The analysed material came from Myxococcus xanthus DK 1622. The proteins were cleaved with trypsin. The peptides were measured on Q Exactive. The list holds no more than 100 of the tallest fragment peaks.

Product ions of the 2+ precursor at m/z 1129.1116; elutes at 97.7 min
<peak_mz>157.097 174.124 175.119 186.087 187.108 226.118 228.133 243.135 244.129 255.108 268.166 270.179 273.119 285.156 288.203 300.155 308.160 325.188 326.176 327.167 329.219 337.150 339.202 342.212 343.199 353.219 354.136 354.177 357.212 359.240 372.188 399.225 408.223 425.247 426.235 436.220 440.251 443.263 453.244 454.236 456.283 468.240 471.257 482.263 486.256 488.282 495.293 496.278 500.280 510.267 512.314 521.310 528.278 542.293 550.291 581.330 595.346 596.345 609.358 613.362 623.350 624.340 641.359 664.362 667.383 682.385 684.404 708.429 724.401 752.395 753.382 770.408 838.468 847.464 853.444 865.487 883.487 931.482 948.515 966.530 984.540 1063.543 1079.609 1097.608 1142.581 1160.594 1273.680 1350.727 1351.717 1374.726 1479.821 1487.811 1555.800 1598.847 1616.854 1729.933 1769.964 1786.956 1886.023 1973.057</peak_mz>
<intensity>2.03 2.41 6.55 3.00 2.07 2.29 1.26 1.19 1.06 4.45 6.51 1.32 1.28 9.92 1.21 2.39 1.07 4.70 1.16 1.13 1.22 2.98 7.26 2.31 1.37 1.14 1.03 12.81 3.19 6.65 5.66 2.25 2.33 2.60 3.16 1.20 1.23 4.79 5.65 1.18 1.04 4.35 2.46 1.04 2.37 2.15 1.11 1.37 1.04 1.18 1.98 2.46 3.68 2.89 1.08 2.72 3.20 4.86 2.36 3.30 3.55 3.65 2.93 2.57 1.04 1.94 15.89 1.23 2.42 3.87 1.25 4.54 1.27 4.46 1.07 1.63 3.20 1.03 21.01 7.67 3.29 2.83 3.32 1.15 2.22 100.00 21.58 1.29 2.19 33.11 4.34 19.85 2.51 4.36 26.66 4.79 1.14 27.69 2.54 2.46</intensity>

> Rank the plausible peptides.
{"VGQSVGIELTLPDTYPVEALR": "99%"}

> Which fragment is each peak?
175.12 [y(1)+] | 288.20 [y(2)+] | 359.24 [y(3)+] | 488.28 [y(4)+] | 684.40 [y(6)+] | 847.46 [y(7)+] | 948.52 [y(8)+] | 1063.54 [y(9)+] | 1160.59 [y(10)+] | 1273.68 [y(11)+] | 1374.73 [y(12)+] | 1487.81 [y(13)+] | 1616.85 [y(14)+] | 1729.93 [y(15)+] | 1786.96 [y(16)+] | 1886.02 [y(17)+] | 1973.06 [y(18)+] | 157.10 [b(2)+] | 285.16 [b(3)+] | 372.19 [b(4)+] | 471.26 [b(5)+] | 528.28 [b(6)+] | 641.36 [b(7)+] | 770.41 [b(8)+] | 883.49 [b(9)+] | 984.54 [b(10)+] | 342.21 [y(3)-NH3+] | 667.38 [y(6)-NH3+] | 931.48 [y(8)-NH3+] | 1142.58 [y(10)-H2O+] | 1598.85 [y(14)-H2O+] | 354.18 [b(4)-H2O+] | 453.24 [b(5)-H2O+] | 510.27 [b(6)-H2O+] | 623.35 [b(7)-H2O+] | 624.34 [b(7)-NH3+] | 752.40 [b(8)-H2O+] | 753.38 [b(8)-NH3+] | 966.53 [b(10)-H2O+] | 1079.61 [b(11)-H2O+] | 1555.80 [b(15)-H2O+] | 443.26 [a(5)+] | 500.28 [a(6)+] | 613.36 [a(7)+] | 186.09 [internal GQ] | 187.11 [internal SV] | 226.12 [internal SVG-H2O] | 243.14 [internal IE] | 244.13 [internal SVG] | 255.11 [internal GQS-H2O] | 270.18 [internal VGI] | 273.12 [internal GQS] | 300.16 [internal GIE] | 357.21 [internal SVGI] | 399.23 [internal VGIE]

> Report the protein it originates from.
FKBP-type peptidyl-prolyl isomerase, trigger factor family (MXAN_1178, Q1DD35), residues 186 to 206.

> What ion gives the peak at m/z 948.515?
Peak at m/z 948.515, assigned y(8)+: the last 8 residues (TYPVEALR), charge 1+.

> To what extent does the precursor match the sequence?
theoretical_mz=1129.1074; error=+3.8 ppm.